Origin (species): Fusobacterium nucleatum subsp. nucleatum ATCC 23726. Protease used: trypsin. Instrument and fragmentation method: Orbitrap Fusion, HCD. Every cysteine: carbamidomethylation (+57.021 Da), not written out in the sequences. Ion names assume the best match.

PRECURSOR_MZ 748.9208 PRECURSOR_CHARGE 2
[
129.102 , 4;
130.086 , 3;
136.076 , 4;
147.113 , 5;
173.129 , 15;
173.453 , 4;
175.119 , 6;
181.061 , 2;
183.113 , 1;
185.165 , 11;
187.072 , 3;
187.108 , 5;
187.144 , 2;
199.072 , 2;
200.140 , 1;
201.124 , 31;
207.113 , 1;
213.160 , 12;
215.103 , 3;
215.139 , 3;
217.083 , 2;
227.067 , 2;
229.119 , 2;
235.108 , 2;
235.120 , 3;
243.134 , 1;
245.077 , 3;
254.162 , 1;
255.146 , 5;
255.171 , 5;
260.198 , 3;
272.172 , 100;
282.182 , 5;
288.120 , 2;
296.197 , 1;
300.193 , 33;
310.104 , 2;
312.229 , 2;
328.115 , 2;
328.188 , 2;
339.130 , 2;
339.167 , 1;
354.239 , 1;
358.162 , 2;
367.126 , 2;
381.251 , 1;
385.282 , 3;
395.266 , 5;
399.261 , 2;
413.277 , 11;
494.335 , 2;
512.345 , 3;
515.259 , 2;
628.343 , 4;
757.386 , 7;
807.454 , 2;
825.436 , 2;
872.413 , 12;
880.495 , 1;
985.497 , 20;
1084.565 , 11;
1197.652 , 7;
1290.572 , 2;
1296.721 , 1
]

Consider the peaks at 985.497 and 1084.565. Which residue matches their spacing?
The separation is 99.068, consistent with valine (V) at residue mass 99.068.

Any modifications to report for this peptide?
None to report.

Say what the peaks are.
175.119: y1 +R, 272.172: y2 +P, 515.259: y4 +QD, 628.343: y5 +I, 757.386: y6 +E, 872.413: y7 +D, 985.497: y8 +L, 1084.565: y9 +V, 1197.652: y10 +L, 1296.721: y11 +V, 201.124: b2 +SL, 300.193: b3 +V, 413.277: b4 +L, 512.345: b5 +V, 254.162: y2-H2O, 255.146: y2-NH3, 183.113: b2-H2O, 282.182: b3-H2O, 395.266: b4-H2O, 494.335: b5-H2O, 173.129: a2, 385.282: a4, 185.165: internal LV-CO, 213.160: internal LV, 215.139: internal EI-CO, 217.083: internal DE-CO, 227.067: internal DE-H2O, 229.119: internal LD, 243.134: internal EI, 245.077: internal DE, 312.229: internal VLV, 328.188: internal VLD, 358.162: internal LDE

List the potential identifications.
* SLVLVLDEIQDPR (prob. 99%)

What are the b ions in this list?
b2, b3, b4 and b5.